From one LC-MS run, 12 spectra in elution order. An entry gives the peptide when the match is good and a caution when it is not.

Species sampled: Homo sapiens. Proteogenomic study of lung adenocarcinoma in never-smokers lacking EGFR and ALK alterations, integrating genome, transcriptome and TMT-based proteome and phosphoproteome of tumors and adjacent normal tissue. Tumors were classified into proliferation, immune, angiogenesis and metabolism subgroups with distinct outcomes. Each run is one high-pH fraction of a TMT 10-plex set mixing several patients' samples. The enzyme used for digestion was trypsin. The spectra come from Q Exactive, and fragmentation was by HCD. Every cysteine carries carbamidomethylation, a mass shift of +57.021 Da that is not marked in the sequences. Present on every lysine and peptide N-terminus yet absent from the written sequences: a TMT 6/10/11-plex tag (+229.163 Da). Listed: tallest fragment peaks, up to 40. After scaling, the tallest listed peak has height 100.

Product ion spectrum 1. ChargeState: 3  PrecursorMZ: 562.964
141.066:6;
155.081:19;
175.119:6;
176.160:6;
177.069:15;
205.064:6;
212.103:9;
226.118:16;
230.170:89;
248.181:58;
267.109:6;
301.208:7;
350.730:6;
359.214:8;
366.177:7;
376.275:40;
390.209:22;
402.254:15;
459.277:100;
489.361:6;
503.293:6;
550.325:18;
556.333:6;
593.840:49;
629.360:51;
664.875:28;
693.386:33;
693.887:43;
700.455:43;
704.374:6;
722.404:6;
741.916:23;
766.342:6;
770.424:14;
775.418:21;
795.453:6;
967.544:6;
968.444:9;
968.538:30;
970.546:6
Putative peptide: ATGPPSQNSNIGTGR isolated at M+1
Assignment confidence: confident
Share of listed intensity explained: 31%; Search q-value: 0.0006
What each peak is: 175.119 y1 | 390.209 y4 | 503.293 y5 | 704.374 y7 | 301.208 b1 | 402.254 b2 | 459.277 b3 | 556.333 b4 | 722.404 b6-H2O | 230.170 cleaved tag

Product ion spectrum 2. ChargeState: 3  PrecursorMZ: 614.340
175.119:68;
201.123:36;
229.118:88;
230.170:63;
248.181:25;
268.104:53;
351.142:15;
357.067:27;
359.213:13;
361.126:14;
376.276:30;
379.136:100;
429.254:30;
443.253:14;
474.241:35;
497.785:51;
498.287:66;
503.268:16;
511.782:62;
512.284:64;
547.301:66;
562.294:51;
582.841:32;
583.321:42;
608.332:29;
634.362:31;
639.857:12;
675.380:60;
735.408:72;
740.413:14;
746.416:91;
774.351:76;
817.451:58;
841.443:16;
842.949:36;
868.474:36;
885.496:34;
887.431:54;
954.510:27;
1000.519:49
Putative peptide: ERELQHAALGGTATR isolated at M+2
Assignment confidence: confident
Share of listed intensity explained: 46%; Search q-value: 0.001
What each peak is: 175.119 y1 | 562.294 y6 | 675.380 y7 | 746.416 y8 | 817.451 y9 | 954.510 y10 | 359.213 b1 | 885.496 b5 | 443.253 b5++ | 511.782 b6++ | 547.301 b7++ | 498.287 b2-NH3 | 740.413 b4-NH3 | 868.474 b5-NH3 | 503.268 b6-NH3++ | 230.170 cleaved tag | 512.284 b6++ isotope

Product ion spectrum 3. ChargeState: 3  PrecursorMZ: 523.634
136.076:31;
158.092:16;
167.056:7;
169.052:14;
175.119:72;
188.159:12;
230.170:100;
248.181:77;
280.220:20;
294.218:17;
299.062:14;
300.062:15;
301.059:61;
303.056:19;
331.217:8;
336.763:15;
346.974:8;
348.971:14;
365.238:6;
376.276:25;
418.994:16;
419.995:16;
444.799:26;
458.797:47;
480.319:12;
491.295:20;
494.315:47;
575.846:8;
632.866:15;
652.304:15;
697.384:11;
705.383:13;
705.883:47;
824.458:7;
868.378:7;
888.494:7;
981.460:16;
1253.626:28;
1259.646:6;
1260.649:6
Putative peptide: KLSEAYNER isolated at M+1
Assignment confidence: confident
Share of listed intensity explained: 44%; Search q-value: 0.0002
What each peak is: 175.119 y1 | 652.304 y5 | 868.378 y7 | 981.460 y8 | 294.218 b1++ | 458.797 b4++ | 494.315 b5++ | 575.846 b6++ | 632.866 b7++ | 697.384 b8++ | 158.092 y1-NH3 | 136.076 immonium Y | 230.170 cleaved tag

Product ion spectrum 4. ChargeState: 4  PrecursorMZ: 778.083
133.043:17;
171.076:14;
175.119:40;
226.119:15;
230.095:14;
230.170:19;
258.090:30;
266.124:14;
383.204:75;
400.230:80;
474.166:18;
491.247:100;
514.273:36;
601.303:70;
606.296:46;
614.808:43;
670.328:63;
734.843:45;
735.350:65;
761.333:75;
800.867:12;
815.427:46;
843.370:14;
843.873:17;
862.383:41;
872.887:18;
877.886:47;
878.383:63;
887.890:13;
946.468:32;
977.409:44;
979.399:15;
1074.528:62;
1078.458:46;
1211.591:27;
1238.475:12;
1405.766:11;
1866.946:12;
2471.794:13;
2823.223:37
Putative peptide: TCPLNMQHQECGSPCTDTCSNPQR isolated at M+2
Assignment confidence: confident
Share of listed intensity explained: 86%; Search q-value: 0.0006
What each peak is: 175.119 y1 | 400.230 y3 | 514.273 y4 | 601.303 y5 | 761.333 y6 | 862.383 y7 | 977.409 y8 | 1078.458 y9 | 491.247 b2 | 815.427 b5 | 946.468 b6 | 1074.528 b7 | 1211.591 b8 | 606.296 b8++ | 670.328 b9++ | 734.843 b10++ | 843.370 b12++ | 383.204 y3-NH3 | 877.886 b13-H2O++ | 878.383 b13-NH3++ | 226.119 int(PQ) | 230.095 int(CP-CO) | 258.090 int(CP) | 266.124 int(QH) | 474.166 int(PCTD) | 133.043 immonium C(cam) | 230.170 cleaved tag | 735.350 b10++ isotope | 843.873 b12++ isotope

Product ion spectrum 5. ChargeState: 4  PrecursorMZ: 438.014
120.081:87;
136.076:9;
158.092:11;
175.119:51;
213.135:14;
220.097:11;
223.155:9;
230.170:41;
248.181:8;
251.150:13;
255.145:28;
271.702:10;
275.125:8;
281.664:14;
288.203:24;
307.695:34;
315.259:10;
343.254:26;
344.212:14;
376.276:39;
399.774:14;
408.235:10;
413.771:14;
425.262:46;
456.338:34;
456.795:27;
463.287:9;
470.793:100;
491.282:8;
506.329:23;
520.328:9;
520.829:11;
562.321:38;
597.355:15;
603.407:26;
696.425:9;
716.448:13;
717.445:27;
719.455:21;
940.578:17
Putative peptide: IRDVINVFHHLR isolated at M+1
Assignment confidence: confident
Share of listed intensity explained: 66%; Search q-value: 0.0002
What each peak is: 175.119 y1 | 288.203 y2 | 425.262 y3 | 213.135 y3++ | 562.321 y4 | 281.664 y4++ | 343.254 b1 | 307.695 b3++ | 413.771 b5++ | 940.578 b6 | 470.793 b6++ | 520.328 b7++ | 158.092 y1-NH3 | 408.235 y3-NH3 | 597.355 b3-NH3 | 696.425 b4-NH3 | 315.259 a1 | 223.155 int(HL-CO) | 251.150 int(HL) | 275.125 int(HH) | 120.081 immonium F | 230.170 cleaved tag | 520.829 b7++ isotope

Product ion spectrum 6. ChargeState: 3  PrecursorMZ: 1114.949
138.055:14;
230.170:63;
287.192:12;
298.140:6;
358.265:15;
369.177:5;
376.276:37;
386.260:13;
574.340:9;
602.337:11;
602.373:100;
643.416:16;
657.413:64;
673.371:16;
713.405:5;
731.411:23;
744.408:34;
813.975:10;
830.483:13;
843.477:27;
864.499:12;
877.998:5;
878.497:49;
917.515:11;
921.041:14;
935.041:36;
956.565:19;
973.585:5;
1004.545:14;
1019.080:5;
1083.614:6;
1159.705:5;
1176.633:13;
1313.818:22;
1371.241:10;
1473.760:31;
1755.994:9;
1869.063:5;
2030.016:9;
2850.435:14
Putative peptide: GVSEAAVLKPSEELPAEATSSVEPEK isolated at M+1
Assignment confidence: confident
Share of listed intensity explained: 87%; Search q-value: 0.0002
What each peak is: 376.276 y1 | 602.373 y3 | 731.411 y4 | 830.483 y5 | 917.515 y6 | 1004.545 y7 | 1176.633 y9 | 1473.760 y12 | 287.192 b1 | 386.260 b2 | 602.337 b4 | 673.371 b5 | 744.408 b6 | 843.477 b7 | 956.565 b8 | 1313.818 b9 | 657.413 b9++ | 813.975 b12++ | 1755.994 b13 | 878.497 b13++ | 1869.063 b14 | 935.041 b14++ | 1019.080 b16++ | 1083.614 b17++ | 713.405 y4-H2O | 358.265 a2 | 574.340 a4 | 298.140 int(PAE) | 369.177 int(PAEA) | 230.170 cleaved tag

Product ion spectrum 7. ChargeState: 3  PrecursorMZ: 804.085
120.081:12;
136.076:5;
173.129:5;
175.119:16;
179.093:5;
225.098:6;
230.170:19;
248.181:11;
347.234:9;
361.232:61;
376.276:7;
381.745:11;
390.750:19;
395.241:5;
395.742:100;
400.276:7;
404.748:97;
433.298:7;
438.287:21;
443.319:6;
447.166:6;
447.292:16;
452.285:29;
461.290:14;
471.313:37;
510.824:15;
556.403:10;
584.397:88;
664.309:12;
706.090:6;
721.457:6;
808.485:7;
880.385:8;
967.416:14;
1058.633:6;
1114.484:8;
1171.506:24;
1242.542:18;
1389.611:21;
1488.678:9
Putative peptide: IGALHSIVFAGFSSESLCER isolated at M+1
Assignment confidence: confident
Share of listed intensity explained: 83%; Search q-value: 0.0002
What each peak is: 175.119 y1 | 664.309 y5 | 880.385 y7 | 967.416 y8 | 1114.484 y9 | 1171.506 y10 | 1242.542 y11 | 1389.611 y12 | 1488.678 y13 | 400.276 b2 | 471.313 b3 | 584.397 b4 | 721.457 b5 | 361.232 b5++ | 808.485 b6 | 404.748 b6++ | 461.290 b7++ | 510.824 b8++ | 447.166 y3-NH3 | 395.742 b6-H2O++ | 452.285 b7-H2O++ | 443.319 a3 | 556.403 a4 | 225.098 int(HS) | 120.081 immonium F | 230.170 cleaved tag

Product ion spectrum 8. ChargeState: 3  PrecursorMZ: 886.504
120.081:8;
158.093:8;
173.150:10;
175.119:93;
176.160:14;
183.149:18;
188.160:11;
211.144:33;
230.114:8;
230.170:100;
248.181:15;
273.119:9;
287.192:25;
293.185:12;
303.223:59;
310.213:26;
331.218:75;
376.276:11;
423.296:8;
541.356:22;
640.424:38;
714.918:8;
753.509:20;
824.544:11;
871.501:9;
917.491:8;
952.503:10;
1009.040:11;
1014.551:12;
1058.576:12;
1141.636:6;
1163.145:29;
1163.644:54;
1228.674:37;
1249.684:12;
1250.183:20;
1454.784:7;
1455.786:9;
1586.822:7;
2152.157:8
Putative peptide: TPLVLATQMSRPTICQLLIDR isolated at M+2
Assignment confidence: leaning
Runners-up: TPLVLATQ[+0.9840]MSRPTICQLLIDR isolated at M+1 - doubtful
What each peak is for the leading candidate: 175.119 y1 | 917.491 y7 | 1228.674 y10 | 1163.145 y20++ | 331.218 b1 | 541.356 b3 | 640.424 b4 | 753.509 b5 | 824.544 b6 | 158.093 y1-NH3 | 273.119 y2-NH3 | 1454.784 y12-NH3 | 303.223 a1 | 183.149 int(PL-CO) | 211.144 int(PL) | 230.114 int(TQ) | 310.213 int(PLV) | 423.296 int(PLVL) | 230.170 cleaved tag | 1163.644 y20++ isotope | 1455.786 y12-NH3 isotope

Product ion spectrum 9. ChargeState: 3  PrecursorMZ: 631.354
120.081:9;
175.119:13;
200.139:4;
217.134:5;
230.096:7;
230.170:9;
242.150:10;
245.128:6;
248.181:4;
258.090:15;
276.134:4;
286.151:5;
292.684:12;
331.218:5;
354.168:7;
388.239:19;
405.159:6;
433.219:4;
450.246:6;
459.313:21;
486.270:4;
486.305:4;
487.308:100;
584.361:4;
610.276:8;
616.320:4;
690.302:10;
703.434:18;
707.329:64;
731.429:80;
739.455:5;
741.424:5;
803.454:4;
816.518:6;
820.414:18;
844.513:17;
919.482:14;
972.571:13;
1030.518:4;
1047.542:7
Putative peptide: TGVPFLQVIPCFQR isolated at M+1
Assignment confidence: confident
Share of listed intensity explained: 93%; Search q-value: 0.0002
What each peak is: 175.119 y1 | 450.246 y3 | 610.276 y4 | 707.329 y5 | 354.168 y5++ | 820.414 y6 | 919.482 y7 | 1047.542 y8 | 331.218 b1 | 388.239 b2 | 487.308 b3 | 584.361 b4 | 731.429 b5 | 844.513 b6 | 972.571 b7 | 286.151 y2-NH3 | 433.219 y3-NH3 | 690.302 y5-NH3 | 1030.518 y8-NH3 | 459.313 a3 | 703.434 a5 | 816.518 a6 | 217.134 int(PF-CO) | 230.096 int(PC-CO) | 242.150 int(LQ) | 245.128 int(PF) | 258.090 int(PC) | 276.134 int(FQ) | 405.159 int(PCF) | 486.270 int(PFLQ) | 120.081 immonium F | 230.170 cleaved tag

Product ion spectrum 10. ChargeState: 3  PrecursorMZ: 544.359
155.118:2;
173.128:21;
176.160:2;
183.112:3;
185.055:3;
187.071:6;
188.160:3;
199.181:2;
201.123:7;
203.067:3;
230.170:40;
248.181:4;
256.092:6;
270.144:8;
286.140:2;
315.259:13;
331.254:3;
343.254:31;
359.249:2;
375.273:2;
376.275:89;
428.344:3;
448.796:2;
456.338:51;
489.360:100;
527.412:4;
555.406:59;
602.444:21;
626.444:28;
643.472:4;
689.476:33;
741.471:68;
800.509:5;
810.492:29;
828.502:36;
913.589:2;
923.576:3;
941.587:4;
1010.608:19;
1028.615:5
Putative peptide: ILVADSLSLLK isolated at M+1
Assignment confidence: confident
Share of listed intensity explained: 95%; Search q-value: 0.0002
What each peak is: 376.275 y1 | 489.360 y2 | 602.444 y3 | 689.476 y4 | 343.254 b1 | 456.338 b2 | 555.406 b3 | 626.444 b4 | 741.471 b5 | 828.502 b6 | 941.587 b7 | 1028.615 b8 | 359.249 y1-NH3 | 810.492 b6-H2O | 923.576 b7-H2O | 1010.608 b8-H2O | 315.259 a1 | 428.344 a2 | 527.412 a3 | 800.509 a6 | 913.589 a7 | 173.128 int(SL-CO) | 183.112 int(SL-H2O) | 185.055 int(DS-H2O) | 187.071 int(AD) | 201.123 int(SL) | 203.067 int(DS) | 286.140 int(VAD) | 230.170 cleaved tag

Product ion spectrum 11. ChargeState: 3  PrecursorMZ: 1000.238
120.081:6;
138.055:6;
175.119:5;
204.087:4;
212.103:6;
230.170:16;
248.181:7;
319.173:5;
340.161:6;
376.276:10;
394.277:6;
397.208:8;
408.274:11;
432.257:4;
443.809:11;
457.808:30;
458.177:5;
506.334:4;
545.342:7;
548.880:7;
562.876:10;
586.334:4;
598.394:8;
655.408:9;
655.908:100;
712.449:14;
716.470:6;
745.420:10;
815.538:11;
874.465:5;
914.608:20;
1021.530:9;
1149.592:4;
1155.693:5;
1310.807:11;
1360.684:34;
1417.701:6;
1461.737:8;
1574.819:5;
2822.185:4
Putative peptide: EKVVPLADIITPNQFEAELLSGR isolated at M+1
Assignment confidence: confident
Share of listed intensity explained: 81%; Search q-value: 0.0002
What each peak is: 175.119 y1 | 319.173 y3 | 432.257 y4 | 545.342 y5 | 745.420 y7 | 874.465 y8 | 1021.530 y9 | 1149.592 y10 | 1360.684 y12 | 1461.737 y13 | 1574.819 y14 | 716.470 b2 | 815.538 b3 | 408.274 b3++ | 914.608 b4 | 457.808 b4++ | 506.334 b5++ | 562.876 b6++ | 598.394 b7++ | 1310.807 b8 | 655.908 b8++ | 712.449 b9++ | 212.103 int(PN) | 340.161 int(PNQ) | 397.208 int(PLAD) | 120.081 immonium F | 230.170 cleaved tag

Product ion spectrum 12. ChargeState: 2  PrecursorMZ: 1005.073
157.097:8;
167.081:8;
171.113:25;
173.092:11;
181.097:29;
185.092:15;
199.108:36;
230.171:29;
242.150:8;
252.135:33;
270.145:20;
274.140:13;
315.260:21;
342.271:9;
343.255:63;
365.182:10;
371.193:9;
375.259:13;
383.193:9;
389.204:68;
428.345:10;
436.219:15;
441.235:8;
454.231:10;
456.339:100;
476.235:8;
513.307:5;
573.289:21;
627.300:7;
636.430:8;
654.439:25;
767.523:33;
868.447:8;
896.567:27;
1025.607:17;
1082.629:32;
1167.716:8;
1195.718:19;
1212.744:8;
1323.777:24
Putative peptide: IIPTLEEGLQLPSPTAT
Assignment confidence: confident
Share of listed intensity explained: 92%; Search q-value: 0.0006
What each peak is: 389.204 y4 | 476.235 y5 | 573.289 y6 | 343.255 b1 | 456.339 b2 | 654.439 b4 | 767.523 b5 | 896.567 b6 | 1025.607 b7 | 1082.629 b8 | 1195.718 b9 | 1323.777 b10 | 173.092 y2-H2O | 274.140 y3-H2O | 371.193 y4-H2O | 636.430 b4-H2O | 315.260 a1 | 428.345 a2 | 1167.716 a9 | 157.097 int(PS-CO) | 167.081 int(PS-H2O) | 171.113 int(GL) | 181.097 int(PT-H2O) | 185.092 int(PS) | 199.108 int(PT) | 242.150 int(LQ) | 252.135 int(PTA-H2O) | 270.145 int(PTA) | 383.193 int(PSPT) | 441.235 int(PTLE) | 454.231 int(PSPTA) | 627.300 int(PTLEEG) | 230.171 cleaved tag